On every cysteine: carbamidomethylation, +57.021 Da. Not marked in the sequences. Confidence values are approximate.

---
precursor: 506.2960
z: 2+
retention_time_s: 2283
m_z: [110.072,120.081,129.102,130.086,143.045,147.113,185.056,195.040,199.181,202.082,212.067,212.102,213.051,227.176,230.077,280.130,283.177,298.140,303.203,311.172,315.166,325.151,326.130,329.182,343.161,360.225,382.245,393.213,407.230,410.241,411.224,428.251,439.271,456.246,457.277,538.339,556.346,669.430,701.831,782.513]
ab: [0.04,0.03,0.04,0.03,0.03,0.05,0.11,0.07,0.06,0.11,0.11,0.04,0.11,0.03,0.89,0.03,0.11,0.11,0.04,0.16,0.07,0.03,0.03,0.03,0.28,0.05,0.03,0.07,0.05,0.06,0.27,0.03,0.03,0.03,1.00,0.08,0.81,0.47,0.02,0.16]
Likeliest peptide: DNLIVPGGVK, probability 99%
PTMs: none; Molecular formula: C45H78N12O14; Mass error: +1.4 ppm; Cleavages seen: 7 of 9; Source protein: Dihydropyrimidinase-related protein 3 (DPYSL3, Q14195)
Ions assigned: y1 = 147.113 | y3 = 303.203 | y4 = 360.225 | y5 = 457.277 | y6 = 556.346 | y7 = 669.430 | y8 = 782.513 | b2 = 230.077 | b3 = 343.161 | b4 = 456.246 | y1-H2O = 129.102 | y1-NH3 = 130.086 | b2-H2O = 212.067 | b2-NH3 = 213.051 | b3-H2O = 325.151 | a2 = 202.082 | a3 = 315.166 | a4 = 428.251 | LI-CO internal = 199.181 | PGG internal = 212.102 | LI internal = 227.176 | VPGG internal = 311.172

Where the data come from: Species sampled: Homo sapiens. Acquired with HCD fragmentation.